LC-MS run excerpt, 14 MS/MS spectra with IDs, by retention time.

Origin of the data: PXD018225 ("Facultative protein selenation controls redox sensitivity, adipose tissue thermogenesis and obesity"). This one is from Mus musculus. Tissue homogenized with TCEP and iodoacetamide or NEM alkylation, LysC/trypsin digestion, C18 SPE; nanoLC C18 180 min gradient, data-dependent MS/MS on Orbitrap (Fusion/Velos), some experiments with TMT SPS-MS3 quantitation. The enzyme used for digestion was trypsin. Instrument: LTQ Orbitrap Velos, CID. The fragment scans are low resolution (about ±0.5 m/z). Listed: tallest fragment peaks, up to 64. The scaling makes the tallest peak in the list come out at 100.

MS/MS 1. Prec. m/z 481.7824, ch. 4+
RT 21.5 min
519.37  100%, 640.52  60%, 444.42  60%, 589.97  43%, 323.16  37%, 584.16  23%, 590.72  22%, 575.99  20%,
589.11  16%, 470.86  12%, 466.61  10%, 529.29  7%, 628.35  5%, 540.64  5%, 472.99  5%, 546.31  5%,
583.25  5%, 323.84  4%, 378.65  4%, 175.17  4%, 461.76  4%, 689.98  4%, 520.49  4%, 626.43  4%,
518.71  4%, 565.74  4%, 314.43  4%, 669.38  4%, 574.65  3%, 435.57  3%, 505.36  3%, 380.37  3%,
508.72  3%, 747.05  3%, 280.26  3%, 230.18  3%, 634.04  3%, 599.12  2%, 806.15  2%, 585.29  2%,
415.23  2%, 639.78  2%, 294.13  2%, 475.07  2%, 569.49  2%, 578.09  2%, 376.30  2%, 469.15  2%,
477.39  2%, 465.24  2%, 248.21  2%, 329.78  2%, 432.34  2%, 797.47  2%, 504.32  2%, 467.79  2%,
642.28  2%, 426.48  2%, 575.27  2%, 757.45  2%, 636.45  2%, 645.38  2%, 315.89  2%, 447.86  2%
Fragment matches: 519.37 b5++, 640.52 b7++, 444.42 y7++, 323.16 y5++, 584.16 b11+++, 575.99 b6++, 546.31 y4, 175.17 y1, 689.98 b8++, 669.38 y11++, 747.05 b9++, 634.04 y10++
Best candidate: [TMT6plex]-K[TMT6plex]ATYDIEVNTRR (99%)

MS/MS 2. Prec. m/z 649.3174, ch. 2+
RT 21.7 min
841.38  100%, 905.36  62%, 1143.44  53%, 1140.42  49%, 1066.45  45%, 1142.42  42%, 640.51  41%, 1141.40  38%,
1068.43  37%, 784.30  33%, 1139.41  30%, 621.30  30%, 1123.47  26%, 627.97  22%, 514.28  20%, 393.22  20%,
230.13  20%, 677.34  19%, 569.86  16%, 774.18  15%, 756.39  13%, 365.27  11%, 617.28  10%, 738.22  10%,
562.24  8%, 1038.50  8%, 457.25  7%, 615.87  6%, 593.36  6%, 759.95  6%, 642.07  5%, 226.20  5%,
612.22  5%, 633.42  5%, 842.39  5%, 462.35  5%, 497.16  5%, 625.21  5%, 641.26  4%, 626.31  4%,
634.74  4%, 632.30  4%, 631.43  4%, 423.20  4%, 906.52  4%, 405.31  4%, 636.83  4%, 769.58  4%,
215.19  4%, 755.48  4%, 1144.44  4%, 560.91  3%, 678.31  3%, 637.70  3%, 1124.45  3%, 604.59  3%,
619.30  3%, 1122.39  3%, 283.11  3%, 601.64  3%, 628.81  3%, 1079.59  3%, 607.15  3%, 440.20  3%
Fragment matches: 841.38 b4, 905.36 y7, 1066.45 b6, 640.51 precursor-H2O++, 784.30 b3, 621.30 b2, 1123.47 b7, 514.28 y5, 393.22 b1, 677.34 y6, 756.39 a3, 365.27 a1, 1038.50 a6, 457.25 y4, 593.36 a2, 842.39 b4 isotope, 497.16 y5-NH3, 906.52 y7 isotope, 215.19 y2-NH3, 678.31 y6 isotope, 1124.45 b7 isotope, 440.20 y4-NH3
Best candidate: [TMT6plex]-YC[Nethylmaleimide]YGPQGR (99%)

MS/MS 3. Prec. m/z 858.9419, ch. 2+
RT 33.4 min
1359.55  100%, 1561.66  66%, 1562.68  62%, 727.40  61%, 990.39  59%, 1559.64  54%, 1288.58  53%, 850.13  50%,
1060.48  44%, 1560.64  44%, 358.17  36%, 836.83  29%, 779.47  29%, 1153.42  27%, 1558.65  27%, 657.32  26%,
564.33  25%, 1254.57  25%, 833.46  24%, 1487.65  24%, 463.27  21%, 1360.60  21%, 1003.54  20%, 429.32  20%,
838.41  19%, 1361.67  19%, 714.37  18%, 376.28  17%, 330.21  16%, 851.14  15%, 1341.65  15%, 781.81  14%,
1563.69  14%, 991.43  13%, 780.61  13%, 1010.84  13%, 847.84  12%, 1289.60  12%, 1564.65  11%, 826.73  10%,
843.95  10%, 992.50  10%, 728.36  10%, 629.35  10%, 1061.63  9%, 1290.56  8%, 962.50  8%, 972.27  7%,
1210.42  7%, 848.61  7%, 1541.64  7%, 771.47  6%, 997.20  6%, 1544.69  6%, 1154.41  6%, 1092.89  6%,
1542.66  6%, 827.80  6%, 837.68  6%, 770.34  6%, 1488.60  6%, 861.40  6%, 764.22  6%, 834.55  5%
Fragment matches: 1359.55 y9, 727.40 y4, 990.39 b6, 1288.58 y8, 850.13 precursor-H2O++, 1060.48 y7, 358.17 b1, 1153.42 b7, 657.32 b3, 564.33 y3, 1254.57 b8, 463.27 y2, 1360.60 y9 isotope, 1003.54 y6, 429.32 b2, 838.41 y5-H2O, 714.37 b4, 376.28 y1, 330.21 a1, 1341.65 b9 or y9-H2O, 991.43 b6 isotope, 1289.60 y8 isotope, 728.36 y4 isotope, 629.35 a3, 1061.63 y7 isotope, 962.50 a6, 1154.41 b7 isotope, 861.40 b5
Best candidate: [TMT6plex]-QAC[Nethylmaleimide]GFEYTSK[TMT6plex] (99%)

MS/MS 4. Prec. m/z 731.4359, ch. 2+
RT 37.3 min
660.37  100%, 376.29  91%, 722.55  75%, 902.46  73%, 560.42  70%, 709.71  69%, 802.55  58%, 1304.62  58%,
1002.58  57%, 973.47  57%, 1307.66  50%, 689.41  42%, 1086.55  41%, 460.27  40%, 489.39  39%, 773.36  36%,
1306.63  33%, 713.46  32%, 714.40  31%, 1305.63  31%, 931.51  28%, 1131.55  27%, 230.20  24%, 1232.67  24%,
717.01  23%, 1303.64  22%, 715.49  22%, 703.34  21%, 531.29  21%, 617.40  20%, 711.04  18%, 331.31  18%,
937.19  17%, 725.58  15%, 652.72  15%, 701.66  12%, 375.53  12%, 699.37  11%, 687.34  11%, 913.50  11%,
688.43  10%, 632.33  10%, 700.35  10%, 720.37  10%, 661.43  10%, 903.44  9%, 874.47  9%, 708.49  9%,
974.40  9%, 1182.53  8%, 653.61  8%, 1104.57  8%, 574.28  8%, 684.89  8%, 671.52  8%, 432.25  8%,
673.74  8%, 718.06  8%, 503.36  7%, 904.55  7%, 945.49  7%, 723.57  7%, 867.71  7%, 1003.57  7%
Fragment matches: 660.37 b4, 376.29 y1, 722.55 precursor-H2O++, 902.46 b6, 560.42 y3, 802.55 y5, 1002.58 y7, 973.47 b7, 689.41 y4, 1086.55 b8, 460.27 b2, 489.39 y2, 773.36 b5, 931.51 y6, 1131.55 y8, 531.29 b3, 331.31 b1, 913.50 y6-H2O, 632.33 a4, 661.43 b4 isotope, 903.44 b6 isotope, 874.47 a6, 974.40 b7 isotope, 432.25 a2, 503.36 a3, 945.49 a7, 1003.57 y7 isotope
Best candidate: [TMT6plex]-TEAELEALK[TMT6plex] (99%)

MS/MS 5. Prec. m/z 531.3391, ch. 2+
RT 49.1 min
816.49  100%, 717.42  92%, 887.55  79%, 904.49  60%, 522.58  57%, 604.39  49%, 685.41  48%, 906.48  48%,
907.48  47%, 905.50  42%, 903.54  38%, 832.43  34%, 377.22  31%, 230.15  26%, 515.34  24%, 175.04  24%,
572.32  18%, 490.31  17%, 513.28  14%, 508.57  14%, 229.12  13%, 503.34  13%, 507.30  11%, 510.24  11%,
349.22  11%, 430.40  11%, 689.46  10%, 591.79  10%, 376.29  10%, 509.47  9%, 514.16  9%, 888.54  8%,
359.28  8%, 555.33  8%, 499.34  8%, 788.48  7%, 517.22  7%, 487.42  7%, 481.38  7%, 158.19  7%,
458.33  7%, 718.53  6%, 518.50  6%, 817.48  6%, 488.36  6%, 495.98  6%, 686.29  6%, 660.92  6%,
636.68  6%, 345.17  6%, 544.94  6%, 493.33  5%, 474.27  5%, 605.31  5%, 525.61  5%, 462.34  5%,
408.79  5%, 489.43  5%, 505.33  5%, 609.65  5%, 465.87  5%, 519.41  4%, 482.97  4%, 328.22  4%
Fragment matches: 816.49 b5, 717.42 b4, 887.55 b6, 522.58 precursor-H2O++, 604.39 b3, 685.41 y6, 377.22 b1, 230.15 y4++, 175.04 y1, 572.32 y5, 490.31 b2, 229.12 y2-NH3, 349.22 a1, 689.46 a4, 888.54 b6 isotope, 555.33 y5-NH3, 788.48 a5, 458.33 y4, 718.53 b4 isotope, 817.48 b5 isotope, 686.29 y6 isotope, 345.17 y3, 605.31 b3 isotope, 462.34 a2, 328.22 y3-NH3
Best candidate: [TMT6plex]-FINLVAR (99%)

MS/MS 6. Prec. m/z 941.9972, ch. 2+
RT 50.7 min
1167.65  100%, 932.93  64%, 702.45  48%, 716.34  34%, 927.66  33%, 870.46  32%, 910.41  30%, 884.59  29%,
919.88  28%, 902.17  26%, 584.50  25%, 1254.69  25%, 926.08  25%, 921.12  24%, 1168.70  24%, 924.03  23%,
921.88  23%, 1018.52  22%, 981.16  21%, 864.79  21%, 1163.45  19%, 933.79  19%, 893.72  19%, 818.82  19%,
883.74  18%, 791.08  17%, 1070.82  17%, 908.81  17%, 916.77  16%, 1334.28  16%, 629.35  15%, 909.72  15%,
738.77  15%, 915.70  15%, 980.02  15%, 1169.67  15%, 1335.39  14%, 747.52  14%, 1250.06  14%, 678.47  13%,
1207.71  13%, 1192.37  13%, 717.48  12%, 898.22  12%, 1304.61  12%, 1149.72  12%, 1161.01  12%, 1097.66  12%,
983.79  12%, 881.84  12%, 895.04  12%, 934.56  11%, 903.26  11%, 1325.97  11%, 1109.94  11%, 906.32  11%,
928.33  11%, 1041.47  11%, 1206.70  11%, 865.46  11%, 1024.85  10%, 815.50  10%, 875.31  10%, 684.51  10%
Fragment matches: 1167.65 y9, 932.93 precursor-H2O++, 702.45 y4, 716.34 b7, 910.41 b9, 584.50 y9++, 1254.69 y10, 1168.70 y9 isotope, 791.08 y14++, 629.35 b6, 747.52 y13++, 717.48 b7 isotope, 815.50 y5
Best candidate: [Acetyl]-MESPAASPPASLPQTK[TMT6plex] (99%)

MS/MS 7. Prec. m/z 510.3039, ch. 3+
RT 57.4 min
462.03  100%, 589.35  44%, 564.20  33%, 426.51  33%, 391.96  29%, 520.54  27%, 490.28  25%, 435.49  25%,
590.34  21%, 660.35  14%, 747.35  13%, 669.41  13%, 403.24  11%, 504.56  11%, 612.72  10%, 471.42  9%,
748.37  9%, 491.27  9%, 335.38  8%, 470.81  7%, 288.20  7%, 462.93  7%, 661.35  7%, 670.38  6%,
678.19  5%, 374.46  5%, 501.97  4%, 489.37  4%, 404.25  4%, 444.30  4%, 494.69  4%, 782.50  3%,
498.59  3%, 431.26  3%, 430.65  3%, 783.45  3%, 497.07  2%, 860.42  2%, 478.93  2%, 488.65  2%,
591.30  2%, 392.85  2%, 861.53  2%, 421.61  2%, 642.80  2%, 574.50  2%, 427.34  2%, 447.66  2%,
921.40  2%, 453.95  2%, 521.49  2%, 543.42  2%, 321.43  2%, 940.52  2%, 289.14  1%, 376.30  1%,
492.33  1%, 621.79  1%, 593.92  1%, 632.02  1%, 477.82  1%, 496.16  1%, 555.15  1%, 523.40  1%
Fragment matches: 462.03 b7-H2O++, 589.35 y5, 564.20 b9++, 426.51 b6-H2O++, 391.96 b5++, 520.54 b8++, 490.28 y4, 435.49 b6++, 590.34 y5 isotope, 660.35 y6, 747.35 y7, 669.41 b4, 403.24 y3, 504.56 precursor-H2O+++, 491.27 y4 isotope, 470.81 b7++, 288.20 y2, 661.35 y6 isotope, 670.38 b4 isotope, 404.25 y3 isotope, 444.30 b2, 494.69 y9++, 782.50 b5, 430.65 y8++, 860.42 y8, 940.52 b7
Best candidate: [TMT6plex]-TLPQLSAVSDIR (99%)

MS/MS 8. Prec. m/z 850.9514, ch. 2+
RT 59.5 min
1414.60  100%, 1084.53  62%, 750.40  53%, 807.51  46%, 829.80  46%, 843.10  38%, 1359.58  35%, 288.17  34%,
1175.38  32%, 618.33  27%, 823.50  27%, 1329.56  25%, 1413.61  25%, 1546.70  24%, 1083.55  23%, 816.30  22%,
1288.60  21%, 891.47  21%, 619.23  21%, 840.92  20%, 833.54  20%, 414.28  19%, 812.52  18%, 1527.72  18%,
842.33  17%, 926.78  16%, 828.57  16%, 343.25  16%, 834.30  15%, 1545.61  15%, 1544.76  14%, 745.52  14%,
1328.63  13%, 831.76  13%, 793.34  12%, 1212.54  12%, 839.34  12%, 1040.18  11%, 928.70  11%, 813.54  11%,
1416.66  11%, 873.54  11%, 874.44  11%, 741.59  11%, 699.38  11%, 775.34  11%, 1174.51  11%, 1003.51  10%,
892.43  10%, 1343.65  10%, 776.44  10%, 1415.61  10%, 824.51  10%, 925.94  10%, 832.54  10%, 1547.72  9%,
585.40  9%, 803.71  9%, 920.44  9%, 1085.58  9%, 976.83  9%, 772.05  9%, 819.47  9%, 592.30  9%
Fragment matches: 288.17 y2, 618.33 y5, 1413.61 b11, 1083.55 b8, 414.28 b2, 343.25 b1, 1174.51 y10
Best candidate: [TMT6plex]-IALGGVC[Nethylmaleimide]DQSDIR (90%)

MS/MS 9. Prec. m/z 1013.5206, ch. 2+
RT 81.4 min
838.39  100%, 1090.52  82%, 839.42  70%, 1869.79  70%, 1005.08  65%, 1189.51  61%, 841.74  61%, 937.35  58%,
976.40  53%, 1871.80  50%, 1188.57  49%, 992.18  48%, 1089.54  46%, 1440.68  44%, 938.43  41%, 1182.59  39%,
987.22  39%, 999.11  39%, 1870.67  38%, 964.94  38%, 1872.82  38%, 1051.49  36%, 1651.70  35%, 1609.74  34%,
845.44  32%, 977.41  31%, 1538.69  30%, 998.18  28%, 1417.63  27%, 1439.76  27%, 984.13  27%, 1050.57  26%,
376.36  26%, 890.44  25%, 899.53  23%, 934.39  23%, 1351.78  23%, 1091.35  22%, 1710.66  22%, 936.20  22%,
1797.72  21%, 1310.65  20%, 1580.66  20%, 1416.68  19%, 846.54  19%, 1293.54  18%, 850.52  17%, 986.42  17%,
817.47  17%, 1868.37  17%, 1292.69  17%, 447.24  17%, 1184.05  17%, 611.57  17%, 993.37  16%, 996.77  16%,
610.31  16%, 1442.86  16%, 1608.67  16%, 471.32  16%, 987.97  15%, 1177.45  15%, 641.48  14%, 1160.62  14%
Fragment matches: 838.39 y4, 937.35 y5, 976.40 b6, 1188.57 b8, 1089.54 b7, 938.43 y5 isotope, 845.44 b5, 977.41 b6 isotope, 1050.57 y6, 376.36 y1, 1416.68 b9, 846.54 b5 isotope, 817.47 a5, 1292.69 y8-NH3, 447.24 y2, 610.31 y3, 1608.67 y10, 471.32 b3-H2O
Best candidate: [TMT6plex]-STAC[Nethylmaleimide]QMLVC[Nethylmaleimide]YAK[TMT6plex] (99%)

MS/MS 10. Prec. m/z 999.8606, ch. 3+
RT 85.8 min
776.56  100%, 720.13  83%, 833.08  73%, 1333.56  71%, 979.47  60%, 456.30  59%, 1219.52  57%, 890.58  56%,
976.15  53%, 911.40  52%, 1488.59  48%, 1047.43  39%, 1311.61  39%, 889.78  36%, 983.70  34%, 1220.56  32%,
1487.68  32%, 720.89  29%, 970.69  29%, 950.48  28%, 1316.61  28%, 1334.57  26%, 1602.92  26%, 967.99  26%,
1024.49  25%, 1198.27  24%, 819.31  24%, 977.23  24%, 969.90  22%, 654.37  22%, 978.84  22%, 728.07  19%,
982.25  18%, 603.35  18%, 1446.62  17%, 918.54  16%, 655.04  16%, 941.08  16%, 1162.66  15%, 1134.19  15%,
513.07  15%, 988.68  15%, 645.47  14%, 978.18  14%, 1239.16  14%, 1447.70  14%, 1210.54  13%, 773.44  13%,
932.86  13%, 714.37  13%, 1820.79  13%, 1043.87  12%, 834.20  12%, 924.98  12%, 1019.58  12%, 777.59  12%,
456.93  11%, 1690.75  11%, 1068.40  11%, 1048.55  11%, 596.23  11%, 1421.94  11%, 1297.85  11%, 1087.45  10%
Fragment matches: 776.56 b13++, 720.13 b12++, 833.08 b14++, 1333.56 y9, 456.30 b7++, 1219.52 y8, 976.15 b17++, 911.40 b7, 1047.43 y6, 1311.61 b22++, 889.78 b15++, 1220.56 y8 isotope, 1316.61 y9-NH3, 1334.57 y9 isotope, 1024.49 b8, 1198.27 b20++, 819.31 y5, 654.37 b4, 603.35 y3, 1446.62 y10, 918.54 b16++, 513.07 b8++, 645.47 b11-H2O++, 1447.70 y10 isotope, 714.37 y4-H2O, 1043.87 y16++, 1690.75 y12, 1048.55 y6 isotope
Best candidate: [TMT6plex]-GRPNAADLPSVMLLNGDC[Nethylmaleimide]SENLK[TMT6plex] (99%)

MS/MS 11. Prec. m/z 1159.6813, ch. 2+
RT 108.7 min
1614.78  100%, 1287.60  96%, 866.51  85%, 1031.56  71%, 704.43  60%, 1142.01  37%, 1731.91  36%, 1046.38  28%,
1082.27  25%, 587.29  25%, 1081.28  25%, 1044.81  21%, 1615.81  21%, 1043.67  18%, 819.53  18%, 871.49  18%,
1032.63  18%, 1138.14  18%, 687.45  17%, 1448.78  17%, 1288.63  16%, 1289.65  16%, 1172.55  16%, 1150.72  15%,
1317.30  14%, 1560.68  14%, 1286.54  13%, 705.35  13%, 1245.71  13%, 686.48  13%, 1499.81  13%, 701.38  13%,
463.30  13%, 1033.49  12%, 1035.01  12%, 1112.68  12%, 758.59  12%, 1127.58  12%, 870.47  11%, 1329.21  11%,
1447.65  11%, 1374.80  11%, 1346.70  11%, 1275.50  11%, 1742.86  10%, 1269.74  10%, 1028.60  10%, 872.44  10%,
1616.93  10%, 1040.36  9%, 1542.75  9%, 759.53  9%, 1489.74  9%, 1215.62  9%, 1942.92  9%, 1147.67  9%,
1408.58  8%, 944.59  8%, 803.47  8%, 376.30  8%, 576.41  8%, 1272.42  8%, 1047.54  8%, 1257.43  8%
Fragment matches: 1614.78 b10, 1287.60 b7, 866.51 y11++, 1031.56 y7, 704.43 y4, 1731.91 y11, 587.29 b3, 1615.81 b10 isotope, 1043.67 b5, 819.53 y5, 1032.63 y7 isotope, 687.45 y4-NH3, 1288.63 b7 isotope, 1172.55 b6, 1150.72 precursor-H2O++, 705.35 y4 isotope, 686.48 y4-H2O, 1499.81 b9, 463.30 y2, 1374.80 y10, 1275.50 y9, 1742.86 b11, 1269.74 b7-H2O, 1942.92 b13, 944.59 b4, 376.30 y1, 576.41 y3
Best candidate: [TMT6plex]-LEDK[TMT6plex]VEDLVDQLSK[TMT6plex] (99%)

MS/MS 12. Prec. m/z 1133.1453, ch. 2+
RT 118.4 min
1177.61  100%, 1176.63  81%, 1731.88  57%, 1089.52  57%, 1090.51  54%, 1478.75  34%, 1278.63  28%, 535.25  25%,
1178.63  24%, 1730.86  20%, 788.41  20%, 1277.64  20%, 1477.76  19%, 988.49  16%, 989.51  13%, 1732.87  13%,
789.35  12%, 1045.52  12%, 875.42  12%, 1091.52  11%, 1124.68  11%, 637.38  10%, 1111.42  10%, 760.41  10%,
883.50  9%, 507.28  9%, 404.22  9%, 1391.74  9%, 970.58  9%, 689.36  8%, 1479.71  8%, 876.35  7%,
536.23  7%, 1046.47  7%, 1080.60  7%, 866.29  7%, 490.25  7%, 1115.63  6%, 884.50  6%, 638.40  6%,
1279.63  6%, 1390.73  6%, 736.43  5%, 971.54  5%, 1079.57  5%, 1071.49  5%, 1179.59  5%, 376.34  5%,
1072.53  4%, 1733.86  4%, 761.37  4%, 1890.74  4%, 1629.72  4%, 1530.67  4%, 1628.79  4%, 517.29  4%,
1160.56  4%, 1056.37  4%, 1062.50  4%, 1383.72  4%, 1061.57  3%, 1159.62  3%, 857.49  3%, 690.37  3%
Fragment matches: 1176.63 y8, 1089.52 b9, 535.25 b3, 1730.86 y14, 788.41 b6, 1277.64 y9, 1477.76 y11, 988.49 b8, 789.35 b6 isotope, 875.42 b7, 637.38 y3, 760.41 a6, 883.50 y5, 507.28 a3, 404.22 b2, 970.58 b8-H2O, 689.36 b5, 876.35 b7 isotope, 536.23 b3 isotope, 490.25 y2, 884.50 y5 isotope, 1390.73 y10, 736.43 y4, 971.54 b8-H2O isotope, 1079.57 y7, 1071.49 b9-H2O, 1629.72 b14 isotope, 1628.79 b14, 517.29 b3-H2O, 1062.50 y7-NH3, 1159.62 y8-NH3, 857.49 b7-H2O, 690.37 b5 isotope
Best candidate: [TMT6plex]-SSMPGVSLTPPVFVFNK[TMT6plex] (99%)

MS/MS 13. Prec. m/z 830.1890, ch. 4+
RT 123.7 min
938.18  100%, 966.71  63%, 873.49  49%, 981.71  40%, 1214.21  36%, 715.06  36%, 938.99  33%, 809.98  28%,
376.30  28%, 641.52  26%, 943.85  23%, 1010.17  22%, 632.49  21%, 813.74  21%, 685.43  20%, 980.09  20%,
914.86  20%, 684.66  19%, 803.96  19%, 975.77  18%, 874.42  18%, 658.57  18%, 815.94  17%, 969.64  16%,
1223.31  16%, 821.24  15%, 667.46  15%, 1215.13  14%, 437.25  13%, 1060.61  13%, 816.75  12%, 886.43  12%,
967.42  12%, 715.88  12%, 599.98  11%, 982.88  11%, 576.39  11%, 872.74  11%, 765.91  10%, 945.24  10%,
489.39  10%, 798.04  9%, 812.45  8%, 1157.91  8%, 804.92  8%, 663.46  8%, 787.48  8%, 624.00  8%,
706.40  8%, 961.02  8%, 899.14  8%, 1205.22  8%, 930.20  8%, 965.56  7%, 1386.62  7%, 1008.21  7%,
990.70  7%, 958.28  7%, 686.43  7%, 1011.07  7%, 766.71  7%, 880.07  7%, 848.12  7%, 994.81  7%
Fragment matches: 966.71 y16++, 873.49 y6, 1214.21 b20-H2O++, 376.30 y1, 1010.17 y17++, 980.09 b15++, 803.96 y13++, 874.42 y6 isotope, 969.64 y7-NH3, 1223.31 b20++, 437.25 y6++, 1060.61 y18++, 599.98 b8++, 576.39 y3, 489.39 y2, 663.46 y4, 1386.62 b10, 848.12 b13-H2O++
Best candidate: [TMT6plex]-FVVEDYDTTSPNDFVGQSTLPLSSLK[TMT6plex] (90%)

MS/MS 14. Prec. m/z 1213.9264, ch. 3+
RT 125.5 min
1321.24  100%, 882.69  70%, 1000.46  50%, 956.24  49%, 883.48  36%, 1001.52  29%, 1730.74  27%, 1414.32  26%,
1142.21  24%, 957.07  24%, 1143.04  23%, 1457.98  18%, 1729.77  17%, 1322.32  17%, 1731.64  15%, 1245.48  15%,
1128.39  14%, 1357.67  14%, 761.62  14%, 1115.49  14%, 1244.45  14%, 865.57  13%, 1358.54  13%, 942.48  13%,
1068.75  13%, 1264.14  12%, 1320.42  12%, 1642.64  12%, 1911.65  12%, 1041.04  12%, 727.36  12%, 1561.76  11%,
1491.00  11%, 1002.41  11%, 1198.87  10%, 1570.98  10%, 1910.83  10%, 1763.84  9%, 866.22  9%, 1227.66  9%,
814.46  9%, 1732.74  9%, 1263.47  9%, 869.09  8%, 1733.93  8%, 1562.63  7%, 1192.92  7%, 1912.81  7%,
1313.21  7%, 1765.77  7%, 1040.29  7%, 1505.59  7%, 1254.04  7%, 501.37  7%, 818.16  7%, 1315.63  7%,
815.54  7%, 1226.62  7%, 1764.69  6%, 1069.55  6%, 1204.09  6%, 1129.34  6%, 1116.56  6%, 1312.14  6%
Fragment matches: 882.69 b12++, 1000.46 y10, 956.24 b13++, 1001.52 y10 isotope, 1142.21 b17++, 1729.77 y17, 1357.67 y13, 761.62 b10++, 1115.49 y11, 1244.45 y12, 865.57 y17++, 1358.54 y13 isotope, 1068.75 b16++, 1320.42 b20++, 1911.65 b13 isotope, 727.36 y7, 1561.76 y15, 1198.87 b18++, 1910.83 b13, 1763.84 b12, 814.46 y8, 1263.47 b19++, 1562.63 y15 isotope, 1505.59 b24++, 1254.04 b19-H2O++, 501.37 y5, 818.16 b11++, 1226.62 y12-H2O, 1764.69 b12 isotope, 1116.56 y11 isotope
Best candidate: [TMT6plex]-QFRPPMGSYC[Nethylmaleimide]LEFPAGFIEDGESPEAAALR (90%)